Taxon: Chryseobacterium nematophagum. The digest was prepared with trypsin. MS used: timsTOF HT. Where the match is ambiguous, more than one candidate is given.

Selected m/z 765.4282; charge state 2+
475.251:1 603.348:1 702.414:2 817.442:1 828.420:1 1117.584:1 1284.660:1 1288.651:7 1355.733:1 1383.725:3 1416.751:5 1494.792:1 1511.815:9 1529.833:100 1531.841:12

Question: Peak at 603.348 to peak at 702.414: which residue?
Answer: The separation is 99.066, consistent with valine (V) at residue mass 99.068.

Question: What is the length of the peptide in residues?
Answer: Peptide length = 15 residues.

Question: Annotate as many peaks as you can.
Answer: y4+ (475.251), y5+ +K (603.348), y6+ +V (702.414), y7+ +D (817.442), y11+ (1117.584), y13+ +GN (1288.651), y14+ +K (1416.751), b9+ (828.420), b13+ (1284.660), b14+ +V (1383.725), a14+ (1355.733), prec+ (1529.833)

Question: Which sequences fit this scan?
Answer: LKGNGGSVDVKDNVK
Certainty: 90%
Lower-ranked matches: -

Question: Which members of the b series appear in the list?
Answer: b9, b13 and b14.

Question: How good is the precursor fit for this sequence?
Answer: Expected m/z 765.4177; deviation +13.7 ppm.

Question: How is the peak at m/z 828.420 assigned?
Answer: That's b9+ at m/z 828.420, in other words the first 9 residues (LKGNGGSVD), charge 1+.

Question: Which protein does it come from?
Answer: PorT family protein (D1632_11095, A0A3M7LBI4), residues 128 to 142.